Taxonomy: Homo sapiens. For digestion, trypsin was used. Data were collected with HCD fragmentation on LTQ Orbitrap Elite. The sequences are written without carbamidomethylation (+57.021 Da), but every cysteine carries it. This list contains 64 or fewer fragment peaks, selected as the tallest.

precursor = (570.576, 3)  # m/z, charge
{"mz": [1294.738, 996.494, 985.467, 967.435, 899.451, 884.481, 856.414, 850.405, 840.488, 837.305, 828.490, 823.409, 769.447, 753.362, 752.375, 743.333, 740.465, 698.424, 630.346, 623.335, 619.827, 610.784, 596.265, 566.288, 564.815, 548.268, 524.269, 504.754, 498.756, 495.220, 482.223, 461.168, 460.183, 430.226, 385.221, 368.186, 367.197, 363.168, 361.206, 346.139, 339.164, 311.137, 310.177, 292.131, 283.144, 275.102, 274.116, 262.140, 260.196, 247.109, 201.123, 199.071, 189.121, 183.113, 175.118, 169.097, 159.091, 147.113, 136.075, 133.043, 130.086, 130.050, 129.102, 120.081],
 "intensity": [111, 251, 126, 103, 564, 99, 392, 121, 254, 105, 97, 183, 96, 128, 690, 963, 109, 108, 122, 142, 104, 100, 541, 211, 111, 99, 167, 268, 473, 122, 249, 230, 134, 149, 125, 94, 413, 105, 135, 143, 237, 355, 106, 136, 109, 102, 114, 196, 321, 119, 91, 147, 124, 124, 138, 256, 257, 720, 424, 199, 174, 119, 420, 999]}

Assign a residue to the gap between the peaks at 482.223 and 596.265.
The gap amounts to 114.042; the matching residue is asparagine (N) at residue mass 114.043.

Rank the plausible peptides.
QYADCSEIFNDGYK 99%

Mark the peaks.
imm. F (120.081), y1-H2O (129.102), y1-NH3 (130.086), imm. C(cam) (133.043), imm. Y (136.075), y1 (147.113), b2-H2O (274.116), b2-NH3 (275.102), b2 (292.131), y2 (310.177), b3-NH3 (346.139), b3 (363.168), y3 (367.197), b4-H2O (460.183), b4-NH3 (461.168), y4 (482.223), y5 (596.265), y6 (743.333), y7 (856.414), y8-H2O (967.435), y8 (985.467)

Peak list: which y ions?
y1, y2, y3, y4, y5, y6, y7 and y8.

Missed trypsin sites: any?
No missed cleavages.